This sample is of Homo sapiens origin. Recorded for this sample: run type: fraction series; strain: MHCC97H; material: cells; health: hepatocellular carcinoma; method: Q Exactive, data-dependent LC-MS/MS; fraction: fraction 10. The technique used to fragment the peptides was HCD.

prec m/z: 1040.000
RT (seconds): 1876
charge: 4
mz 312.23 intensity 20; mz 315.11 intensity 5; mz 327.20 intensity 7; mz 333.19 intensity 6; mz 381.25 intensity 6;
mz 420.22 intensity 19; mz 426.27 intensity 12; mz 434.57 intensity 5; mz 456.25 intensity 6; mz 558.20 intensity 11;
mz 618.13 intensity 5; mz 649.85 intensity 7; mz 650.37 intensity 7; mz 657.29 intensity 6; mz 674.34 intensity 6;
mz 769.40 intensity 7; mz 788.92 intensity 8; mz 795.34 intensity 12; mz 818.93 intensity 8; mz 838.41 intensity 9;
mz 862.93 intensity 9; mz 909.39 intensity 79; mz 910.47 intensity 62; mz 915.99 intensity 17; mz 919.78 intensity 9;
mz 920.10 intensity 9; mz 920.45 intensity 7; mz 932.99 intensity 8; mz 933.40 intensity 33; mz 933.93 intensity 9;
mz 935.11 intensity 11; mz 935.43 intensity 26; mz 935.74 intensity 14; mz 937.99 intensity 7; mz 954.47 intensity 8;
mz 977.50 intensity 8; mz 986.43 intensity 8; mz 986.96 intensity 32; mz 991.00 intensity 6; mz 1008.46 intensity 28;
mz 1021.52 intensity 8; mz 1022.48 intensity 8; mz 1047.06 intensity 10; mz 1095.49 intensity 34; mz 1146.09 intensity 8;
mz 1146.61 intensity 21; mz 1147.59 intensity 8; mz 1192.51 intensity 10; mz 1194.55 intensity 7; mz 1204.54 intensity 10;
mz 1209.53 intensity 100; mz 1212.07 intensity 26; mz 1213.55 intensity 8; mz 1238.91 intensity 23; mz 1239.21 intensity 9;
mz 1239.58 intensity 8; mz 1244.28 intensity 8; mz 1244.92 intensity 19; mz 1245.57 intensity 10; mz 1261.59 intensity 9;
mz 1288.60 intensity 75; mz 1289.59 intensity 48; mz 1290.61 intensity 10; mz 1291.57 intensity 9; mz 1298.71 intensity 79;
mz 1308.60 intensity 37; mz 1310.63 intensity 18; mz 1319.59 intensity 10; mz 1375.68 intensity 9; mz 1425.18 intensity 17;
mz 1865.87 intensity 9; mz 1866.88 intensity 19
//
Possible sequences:
1) VVLNPVNAGQPLHASSHQLVDNPGC[Carbamidomethyl]NEVNSVNC[Carbamidomethyl]NTSWK via the M+1 peak, probability 85%
PTMs: carbamidomethylation on C25 and carbamidomethylation on C33
Formula: C175H275N55O59S2
Calculated monoisotopic mass: 4154.9651 Da
Intensity explained: 37%
Backbone bonds with an ion: 11 of 37
Species: Homo sapiens
Order not shown by the fragments: V1-L3, P5-N22, P23-E27, C33-T35, W37-K38
Labelled peaks: 312.23 [b3] | 315.11 [internal PGC[Carbamidomethyl]] | 327.20 [internal VLN] | 333.19 [y2] | 420.22 [y3] | 426.27 [b4] | 456.25 [internal QLVD] | 558.20 [internal PGC[Carbamidomethyl]NE] | 795.34 [y6] | 909.39 [y7] | 933.40 [y16(2+)] | 1008.46 [y8] | 1095.49 [y9] | 1146.09 [b22(2+)] | 1146.61 [b22(2+) isotope] | 1192.51 [y10-NH3] | 1209.53 [y10] | 1291.57 [y11-NH3] | 1308.60 [y11] | 1865.87 [y34(2+)]